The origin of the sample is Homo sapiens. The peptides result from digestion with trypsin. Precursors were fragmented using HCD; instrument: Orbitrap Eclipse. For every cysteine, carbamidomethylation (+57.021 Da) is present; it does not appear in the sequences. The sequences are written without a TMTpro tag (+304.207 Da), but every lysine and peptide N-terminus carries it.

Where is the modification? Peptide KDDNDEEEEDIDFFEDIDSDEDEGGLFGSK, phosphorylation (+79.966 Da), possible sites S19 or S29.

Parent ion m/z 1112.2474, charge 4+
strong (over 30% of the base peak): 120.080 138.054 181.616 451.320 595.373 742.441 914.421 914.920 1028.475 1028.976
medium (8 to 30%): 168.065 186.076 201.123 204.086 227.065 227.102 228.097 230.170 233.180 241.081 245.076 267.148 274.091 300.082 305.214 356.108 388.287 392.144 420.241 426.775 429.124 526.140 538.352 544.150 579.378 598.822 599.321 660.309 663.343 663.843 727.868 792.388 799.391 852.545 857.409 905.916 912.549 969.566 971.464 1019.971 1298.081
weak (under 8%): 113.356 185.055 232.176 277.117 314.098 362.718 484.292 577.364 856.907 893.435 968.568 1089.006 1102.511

A fit to y(2)+ at 538.352, y(3)+ at 595.373 and y(4)+ at 742.441 is obtained with S19 and not with S29. The modified site is S19, giving KDDNDEEEEDIDFFEDIDS[Phospho]DEDEGGLFGSK.

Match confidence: confident
Matched peaks:
  120.08 F immonium
  227.07 internal DE-H2O
  245.08 internal DE
  277.12 internal FE
  305.21 cleaved tag
  362.72 y(4)-H2O++
  392.14 internal FED
  426.78 b(2)++
  451.32 y(1)+
  484.29 b(3)++
  538.35 y(2)+
  577.36 y(3)-H2O+
  595.37 y(3)+
  598.82 b(5)++
  599.32 b(5)++ isotope
  663.34 b(6)++
  663.84 b(6)++ isotope
  727.87 b(7)++
  742.44 y(4)+
  792.39 b(8)++
  852.55 b(2)+
  856.91 b(9)++
  857.41 b(9)++ isotope
  905.92 b(10)-NH3++
  912.55 y(6)+
  914.42 b(10)++
  914.92 b(10)++ isotope
  969.57 y(7)+
  1019.97 b(12)-NH3++
  1028.48 b(12)++
  1028.98 b(12)++ isotope